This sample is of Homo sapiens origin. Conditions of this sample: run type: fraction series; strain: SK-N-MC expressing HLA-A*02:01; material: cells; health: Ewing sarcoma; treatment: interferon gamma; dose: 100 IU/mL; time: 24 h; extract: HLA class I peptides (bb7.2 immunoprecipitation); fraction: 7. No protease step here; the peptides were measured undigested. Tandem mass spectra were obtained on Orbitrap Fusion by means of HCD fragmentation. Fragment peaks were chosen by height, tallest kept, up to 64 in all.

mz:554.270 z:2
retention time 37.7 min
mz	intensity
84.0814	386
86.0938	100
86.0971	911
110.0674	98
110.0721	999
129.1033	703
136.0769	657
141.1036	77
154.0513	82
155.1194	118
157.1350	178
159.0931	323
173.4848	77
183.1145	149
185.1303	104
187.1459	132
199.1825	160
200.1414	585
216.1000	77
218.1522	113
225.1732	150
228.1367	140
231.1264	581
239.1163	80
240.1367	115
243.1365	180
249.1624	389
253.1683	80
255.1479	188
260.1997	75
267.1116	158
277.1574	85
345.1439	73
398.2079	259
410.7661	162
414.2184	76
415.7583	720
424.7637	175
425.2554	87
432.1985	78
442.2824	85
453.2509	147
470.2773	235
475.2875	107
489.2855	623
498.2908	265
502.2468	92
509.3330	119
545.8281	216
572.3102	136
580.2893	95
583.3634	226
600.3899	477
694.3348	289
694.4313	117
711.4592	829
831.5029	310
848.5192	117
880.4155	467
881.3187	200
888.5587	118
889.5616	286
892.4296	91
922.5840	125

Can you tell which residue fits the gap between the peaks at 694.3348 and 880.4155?
The gap comes to 186.0807. The residue that fits is tryptophan (W), residue mass 186.0793.

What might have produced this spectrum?
NLWNSTHHV - 0.95

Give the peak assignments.
86.0971 -> imm. L/I | 110.0721 -> imm. H | 159.0931 -> imm. W | 200.1414 -> a2 | 228.1367 -> b2 | 255.1479 -> y2 | 414.2184 -> b3 | 432.1985 -> y7-NH3(2+) | 580.2893 -> y5 | 694.3348 -> y6 | 880.4155 -> y7